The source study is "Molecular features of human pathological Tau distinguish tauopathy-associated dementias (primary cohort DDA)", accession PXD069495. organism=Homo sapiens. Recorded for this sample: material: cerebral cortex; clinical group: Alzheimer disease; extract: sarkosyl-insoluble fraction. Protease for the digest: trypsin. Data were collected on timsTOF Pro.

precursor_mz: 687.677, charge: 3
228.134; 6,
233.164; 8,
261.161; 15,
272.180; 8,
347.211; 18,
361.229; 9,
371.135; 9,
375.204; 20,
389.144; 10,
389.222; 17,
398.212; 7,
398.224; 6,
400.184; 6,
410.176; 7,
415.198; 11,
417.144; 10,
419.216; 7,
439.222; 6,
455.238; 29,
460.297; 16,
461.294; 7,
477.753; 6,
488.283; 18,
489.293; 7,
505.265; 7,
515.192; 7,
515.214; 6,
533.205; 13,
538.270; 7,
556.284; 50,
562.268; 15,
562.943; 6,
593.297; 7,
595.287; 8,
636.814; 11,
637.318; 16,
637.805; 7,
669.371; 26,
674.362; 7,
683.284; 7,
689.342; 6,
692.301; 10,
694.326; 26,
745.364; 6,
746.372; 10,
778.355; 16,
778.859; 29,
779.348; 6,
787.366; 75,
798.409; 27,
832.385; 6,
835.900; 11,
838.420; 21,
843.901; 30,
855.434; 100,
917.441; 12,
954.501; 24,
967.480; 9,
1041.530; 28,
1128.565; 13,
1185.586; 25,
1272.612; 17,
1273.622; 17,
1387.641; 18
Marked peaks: 398.212: y3 +HNK, 455.238: y4 +G, 556.284: y5 +T, 669.371: y6 +I, 798.409: y7 +E, 855.434: y8 +G, 954.501: y9 +V, 477.753: y9^2+, 1041.530: y10 +S, 1128.565: y11 +S, 1185.586: y12 +G, 593.297: y12^2+, 1272.612: y13 +S, 636.814: y13^2+, 1387.641: y14 +D, 694.326: y14^2+, 787.366: y15^2+ +W, 843.901: y16^2+ +L, 917.441: y17^2+ +F, 228.134: b3 +GAV, 375.204: b4 +F, 488.283: b5 +L, 674.362: b6 +W, 538.270: y5-H2O, 419.216: y8-H2O^2+, 778.355: y15-H2O^2+, 778.859: y15-NH3^2+, 233.164: int(FL-CO), 261.161: int(FL), 371.135: int(WDS-H2O), 389.144: int(WDS), 410.176: int(TGHN), 415.198: int(LWD), 562.268: int(FLWD), 637.318: y13^2+ isotope, 1273.622: y13 isotope
Sequences that fit: {"GAVFLWDSGSSVGEITGHNK": 0.99}
Modified residues: none | Formula: C91H137N25O30 | Matched intensity: 75% | Termini: one end was not made by the enzyme | Order not fixed by the main ion series: G1-V3, H18-K20